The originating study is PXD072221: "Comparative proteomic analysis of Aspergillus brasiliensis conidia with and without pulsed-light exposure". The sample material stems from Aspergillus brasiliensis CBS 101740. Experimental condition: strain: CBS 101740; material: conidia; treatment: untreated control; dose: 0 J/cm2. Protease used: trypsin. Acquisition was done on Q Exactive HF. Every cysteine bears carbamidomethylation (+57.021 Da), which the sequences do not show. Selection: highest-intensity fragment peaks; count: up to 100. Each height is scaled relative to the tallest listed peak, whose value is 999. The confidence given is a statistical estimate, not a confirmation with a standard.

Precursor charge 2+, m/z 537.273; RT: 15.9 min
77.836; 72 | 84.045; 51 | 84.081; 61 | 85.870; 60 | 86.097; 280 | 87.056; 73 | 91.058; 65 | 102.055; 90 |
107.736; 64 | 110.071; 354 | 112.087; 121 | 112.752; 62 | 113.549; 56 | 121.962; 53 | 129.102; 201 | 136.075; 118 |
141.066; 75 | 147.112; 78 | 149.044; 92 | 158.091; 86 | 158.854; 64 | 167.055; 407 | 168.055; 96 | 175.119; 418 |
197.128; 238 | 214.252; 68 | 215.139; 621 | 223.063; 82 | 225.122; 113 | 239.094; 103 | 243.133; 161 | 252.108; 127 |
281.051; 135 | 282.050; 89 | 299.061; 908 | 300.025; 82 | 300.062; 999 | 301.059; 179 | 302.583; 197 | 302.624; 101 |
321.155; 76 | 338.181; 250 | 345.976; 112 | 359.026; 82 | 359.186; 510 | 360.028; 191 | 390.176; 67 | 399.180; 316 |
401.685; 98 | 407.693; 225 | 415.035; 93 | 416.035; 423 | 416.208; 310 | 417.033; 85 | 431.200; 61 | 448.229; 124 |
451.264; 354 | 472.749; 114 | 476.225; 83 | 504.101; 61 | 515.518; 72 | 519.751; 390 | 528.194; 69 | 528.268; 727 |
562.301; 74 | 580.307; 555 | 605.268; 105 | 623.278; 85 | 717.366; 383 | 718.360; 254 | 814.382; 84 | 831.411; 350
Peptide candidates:
1. ELNHELYR | 99%
Modified residues: none | Molecular formula: C47H72N14O15 | Monoisotopic mass: 1072.5302 Da | Observed mass: 1072.531 Da | Order taken from the database: none
Identified fragments:
- 84.045: E-H2O immonium
- 86.097: L/I immonium
- 87.056: N immonium
- 102.055: a1
- 110.071: H immonium
- 112.087: R-NH3 immonium
- 136.075: Y immonium
- 158.091: y1-NH3
- 175.119: y1
- 215.139: a2
- 225.122: b2-H2O
- 243.133: b2
- 252.108: NH internal
- 321.155: y2-NH3
- 338.181: y2
- 359.186: y5++
- 407.693: y6-NH3++
- 416.208: y6++
- 451.264: y3
- 472.749: y7++
- 476.225: b4-H2O
- 528.268: parent-H2O++
- 562.301: y4-H2O
- 580.307: y4
- 605.268: b5-H2O
- 623.278: b5
- 717.366: y5
- 814.382: y6-NH3
- 831.411: y6